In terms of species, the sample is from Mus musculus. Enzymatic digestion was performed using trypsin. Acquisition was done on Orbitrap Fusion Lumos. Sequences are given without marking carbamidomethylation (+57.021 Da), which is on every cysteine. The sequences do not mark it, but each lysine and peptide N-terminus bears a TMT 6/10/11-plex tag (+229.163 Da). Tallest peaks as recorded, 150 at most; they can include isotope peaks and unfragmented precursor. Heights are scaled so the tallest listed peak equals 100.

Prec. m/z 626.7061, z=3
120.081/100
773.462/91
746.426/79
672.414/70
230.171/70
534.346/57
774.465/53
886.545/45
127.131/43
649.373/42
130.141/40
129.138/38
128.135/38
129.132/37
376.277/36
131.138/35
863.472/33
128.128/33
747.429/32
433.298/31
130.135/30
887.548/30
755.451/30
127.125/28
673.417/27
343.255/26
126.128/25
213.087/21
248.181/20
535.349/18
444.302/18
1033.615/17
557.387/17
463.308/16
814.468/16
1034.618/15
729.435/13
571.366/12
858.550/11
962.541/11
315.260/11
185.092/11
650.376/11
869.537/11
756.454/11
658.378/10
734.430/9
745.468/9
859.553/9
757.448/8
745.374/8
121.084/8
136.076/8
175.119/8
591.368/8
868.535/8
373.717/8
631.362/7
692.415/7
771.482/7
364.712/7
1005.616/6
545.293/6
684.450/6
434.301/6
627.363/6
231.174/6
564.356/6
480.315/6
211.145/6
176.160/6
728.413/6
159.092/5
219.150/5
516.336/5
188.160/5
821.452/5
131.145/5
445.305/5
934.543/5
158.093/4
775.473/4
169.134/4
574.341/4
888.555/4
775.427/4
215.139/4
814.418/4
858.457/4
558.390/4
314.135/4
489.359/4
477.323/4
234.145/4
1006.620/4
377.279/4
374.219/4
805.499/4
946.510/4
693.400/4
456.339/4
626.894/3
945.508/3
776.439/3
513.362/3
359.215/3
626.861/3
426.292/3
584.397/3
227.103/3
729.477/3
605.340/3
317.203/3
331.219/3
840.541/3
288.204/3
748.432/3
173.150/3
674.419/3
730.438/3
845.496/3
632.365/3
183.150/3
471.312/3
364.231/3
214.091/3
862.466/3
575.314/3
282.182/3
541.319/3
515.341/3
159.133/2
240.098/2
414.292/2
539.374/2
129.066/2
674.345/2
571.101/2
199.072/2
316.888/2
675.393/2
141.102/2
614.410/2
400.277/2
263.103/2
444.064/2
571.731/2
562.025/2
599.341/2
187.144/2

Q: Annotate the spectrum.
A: 376.277 [y1]; 433.298 [y2]; 534.346 [y3]; 649.373 [y4]; 746.426 [y5]; 373.717 [y5²⁺]; 845.496 [y6]; 343.255 [b1]; 444.302 [b2]; 557.387 [b3]; 672.414 [b4]; 773.462 [b5]; 886.545 [b6]; 1033.615 [b7]; 516.336 [y3-H2O]; 631.362 [y4-H2O]; 728.413 [y5-H2O]; 364.712 [y5-H2O²⁺]; 426.292 [b2-H2O]; 539.374 [b3-H2O]; 755.451 [b5-H2O]; 868.535 [b6-H2O]; 315.260 [a1]; 745.468 [a5]; 858.550 [a6]; 1005.616 [a7]; 185.092 [PN[Deamidated]-CO internal]; 187.144 [TL-CO internal]; 213.087 [PN[Deamidated] internal]; 215.139 [TL internal]; 314.135 [PN[Deamidated]T internal]; 120.081 [immonium F]; 230.171 [tag ion]; 126.128 [reporter]; 127.125 [reporter]; 127.131 [reporter]; 128.128 [reporter]; 128.135 [reporter]; 129.132 [reporter]; 129.138 [reporter]; 130.135 [reporter]; 130.141 [reporter]; 131.138 [reporter]; 131.145 [reporter]; 121.084 [immonium F M+1]; 214.091 [PN[Deamidated] internal M+1]; 231.174 [tag ion M+1]; 374.219 [y5²⁺ M+1]; 377.279 [y1 M+1]; 434.301 [y2 M+1]; 445.305 [b2 M+1]; 535.349 [y3 M+1]; 558.390 [b3 M+1]; 632.365 [y4-H2O M+1]; 650.376 [y4 M+1]; 673.417 [b4 M+1]; 674.419 [b4 M+2]; 747.429 [y5 M+1]; 748.432 [y5 M+2]; 756.454 [b5-H2O M+1]; 774.465 [b5 M+1]; 775.473 [b5 M+2]; 859.553 [a6 M+1]; 887.548 [b6 M+1]; 888.555 [b6 M+2]; 1006.620 [a7 M+1]; 1034.618 [b7 M+1]

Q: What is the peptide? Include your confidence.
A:
* LTLDTIFVPN[Deamidated]TGK, 99%

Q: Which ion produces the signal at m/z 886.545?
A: The peak at m/z 886.545 is the ion b6, which here means the first 6 residues (LTLDTI), charge 1+.